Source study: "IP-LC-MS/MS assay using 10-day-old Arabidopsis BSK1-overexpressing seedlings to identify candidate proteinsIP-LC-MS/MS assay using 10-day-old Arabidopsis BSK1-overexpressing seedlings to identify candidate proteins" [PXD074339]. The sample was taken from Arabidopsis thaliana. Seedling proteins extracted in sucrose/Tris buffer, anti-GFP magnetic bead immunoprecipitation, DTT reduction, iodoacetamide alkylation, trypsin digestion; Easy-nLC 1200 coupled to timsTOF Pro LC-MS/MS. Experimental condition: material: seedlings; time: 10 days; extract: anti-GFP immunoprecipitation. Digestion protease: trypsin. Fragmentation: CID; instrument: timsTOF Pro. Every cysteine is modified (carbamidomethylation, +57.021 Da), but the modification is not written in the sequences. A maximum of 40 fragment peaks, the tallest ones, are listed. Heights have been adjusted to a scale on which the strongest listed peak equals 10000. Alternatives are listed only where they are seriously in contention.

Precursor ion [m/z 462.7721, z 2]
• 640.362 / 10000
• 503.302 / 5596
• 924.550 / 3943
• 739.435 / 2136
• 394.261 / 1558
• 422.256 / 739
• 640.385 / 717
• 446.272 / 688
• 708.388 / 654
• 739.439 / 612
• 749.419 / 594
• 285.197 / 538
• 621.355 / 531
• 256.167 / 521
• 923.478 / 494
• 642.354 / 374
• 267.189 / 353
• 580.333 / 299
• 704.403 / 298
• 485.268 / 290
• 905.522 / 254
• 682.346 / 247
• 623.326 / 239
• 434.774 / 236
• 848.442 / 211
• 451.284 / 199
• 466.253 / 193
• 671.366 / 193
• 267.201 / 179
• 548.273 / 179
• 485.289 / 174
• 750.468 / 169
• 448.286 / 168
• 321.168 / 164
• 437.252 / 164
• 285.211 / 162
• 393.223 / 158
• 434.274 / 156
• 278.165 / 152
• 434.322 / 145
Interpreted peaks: 267.189 [b3-H2O] | 285.197 [b3] | 394.261 [a4] | 422.256 [b4] | 434.274 [y8++] | 485.289 [y5-H2O] | 503.302 [y5] | 640.362 [y6] | 739.435 [y7] | 924.550 [precursor]
Leading candidate: GKVHGSLAR (confidence 99%)
Modified residues: none
Chemical formula: C39H69N15O11
Backbone bonds with an ion: 4 of 8
Source protein: Small ribosomal subunit protein eS30z/eS30y/eS30x (RPS30A, P49689)
Precursor neutral mass: 923.530 Da